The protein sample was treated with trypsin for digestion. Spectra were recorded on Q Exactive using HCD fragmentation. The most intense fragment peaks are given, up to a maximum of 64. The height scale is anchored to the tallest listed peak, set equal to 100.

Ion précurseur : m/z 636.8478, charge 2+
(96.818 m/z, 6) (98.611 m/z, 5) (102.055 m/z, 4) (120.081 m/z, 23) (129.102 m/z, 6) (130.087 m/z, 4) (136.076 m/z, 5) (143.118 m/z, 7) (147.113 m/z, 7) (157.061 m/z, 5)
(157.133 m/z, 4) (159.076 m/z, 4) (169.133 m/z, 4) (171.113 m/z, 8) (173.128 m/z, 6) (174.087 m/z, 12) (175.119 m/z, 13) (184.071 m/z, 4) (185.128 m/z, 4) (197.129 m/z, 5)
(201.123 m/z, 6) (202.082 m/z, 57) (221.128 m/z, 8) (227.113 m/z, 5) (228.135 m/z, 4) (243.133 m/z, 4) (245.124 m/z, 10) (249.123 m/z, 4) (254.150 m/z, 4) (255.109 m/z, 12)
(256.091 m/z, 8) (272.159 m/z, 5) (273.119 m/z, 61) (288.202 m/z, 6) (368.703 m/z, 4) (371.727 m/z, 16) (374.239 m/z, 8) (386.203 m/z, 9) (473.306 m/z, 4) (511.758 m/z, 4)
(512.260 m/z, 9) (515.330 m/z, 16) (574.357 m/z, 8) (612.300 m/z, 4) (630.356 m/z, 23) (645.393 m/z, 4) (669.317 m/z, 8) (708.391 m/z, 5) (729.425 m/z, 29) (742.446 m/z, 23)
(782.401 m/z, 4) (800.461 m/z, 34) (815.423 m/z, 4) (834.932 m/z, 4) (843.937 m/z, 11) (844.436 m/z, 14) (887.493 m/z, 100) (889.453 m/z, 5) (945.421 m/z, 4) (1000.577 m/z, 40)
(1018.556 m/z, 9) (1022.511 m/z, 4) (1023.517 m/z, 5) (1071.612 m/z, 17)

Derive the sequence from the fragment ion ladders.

Precursor neutral mass is 1271.681 Da (m/z 636.8478, charge state 2+).

Reading from the C-terminal end, the y series starts at water plus a proton (19.018):
y1 175.119: +156.101 = R
y2 288.202: +113.083 = L/I
y4 515.330: +227.128 = perhaps A + R, or L/I + N, or Q + V (order unknown)
y5 630.356: +115.026 = D
y6 729.425: +99.069 = V
y7 800.461: +71.036 = A
y8 887.493: +87.032 = S
y9 1000.577: +113.084 = L/I
y10 1071.612: +71.035 = A
Difference between MH+ and the last y ion: 201.08 = perhaps N + S (order unknown)

The b ladder begins at 1.007 (a proton) and is read from the N-terminus:
b2 202.082: +201.075 = perhaps N + S (order unknown)
b3 273.119: +71.037 = A
b4 386.203: +113.084 = L/I

Sequence with mass gaps: <201.075>ALSAVD<227.128>LR. Leu and Ile weigh the same, so both are written L.

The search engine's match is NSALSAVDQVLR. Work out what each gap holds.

201.075 = NS (calculated 201.075)
227.128 = QV (calculated 227.127)
Its calculated mass is 1271.683 Da, and the precursor gives 1271.681.

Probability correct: 99%
Ion assignments: 175.119: y(1), 288.202: y(2), 515.330: y(4), 630.356: y(5), 729.425: y(6), 800.461: y(7), 887.493: y(8), 1000.577: y(9), 1071.612: y(10), 202.082: b(2), 273.119: b(3), 386.203: b(4), 184.071: b(2)-H2O, 255.109: b(3)-H2O, 256.091: b(3)-NH3, 174.087: a(2), 245.124: a(3), 143.118: internal AV-CO, 157.133: internal AL-CO, 159.076: internal SA, 171.113: internal AV, 173.128: internal LS-CO, 185.128: internal AL, 201.123: internal LS, 228.135: internal QV, 254.150: internal SAL-H2O, 272.159: internal SAL